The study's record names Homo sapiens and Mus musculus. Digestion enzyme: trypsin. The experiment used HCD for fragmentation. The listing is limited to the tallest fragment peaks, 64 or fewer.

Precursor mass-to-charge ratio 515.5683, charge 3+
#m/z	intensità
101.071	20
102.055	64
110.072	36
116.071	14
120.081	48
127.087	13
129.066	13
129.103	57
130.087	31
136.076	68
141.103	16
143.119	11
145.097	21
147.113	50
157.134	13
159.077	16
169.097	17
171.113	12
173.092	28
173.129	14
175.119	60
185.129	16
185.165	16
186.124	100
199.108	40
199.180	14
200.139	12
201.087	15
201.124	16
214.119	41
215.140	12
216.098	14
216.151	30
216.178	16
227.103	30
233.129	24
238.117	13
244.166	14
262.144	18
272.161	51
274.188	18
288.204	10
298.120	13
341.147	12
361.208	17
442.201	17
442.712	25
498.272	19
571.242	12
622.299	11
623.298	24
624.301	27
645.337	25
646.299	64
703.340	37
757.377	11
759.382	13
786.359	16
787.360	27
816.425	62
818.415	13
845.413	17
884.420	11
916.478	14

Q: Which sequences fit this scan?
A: PENTEEAEFHVDK, probability 99%

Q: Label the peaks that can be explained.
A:
| m/z | ion |
|---|---|
| 102.055 | immonium E |
| 110.072 | immonium H |
| 120.081 | immonium F |
| 129.103 | y1-H2O |
| 130.087 | y1-NH3 |
| 147.113 | y1 |
| 199.108 | a2 |
| 227.103 | b2 |
| 262.144 | y2 |
| 341.147 | b3 |
| 361.208 | y3 |
| 442.201 | b4 |
| 498.272 | y4 |
| 571.242 | b5 |
| 645.337 | y5 |
| 845.413 | y7 |

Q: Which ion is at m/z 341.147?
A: mz=341.147; ion=b3; description=the first 3 residues (PEN), charge 1+

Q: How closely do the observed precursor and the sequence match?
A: Using the theoretical m/z of 515.5670, one obtains an error of +2.6 ppm.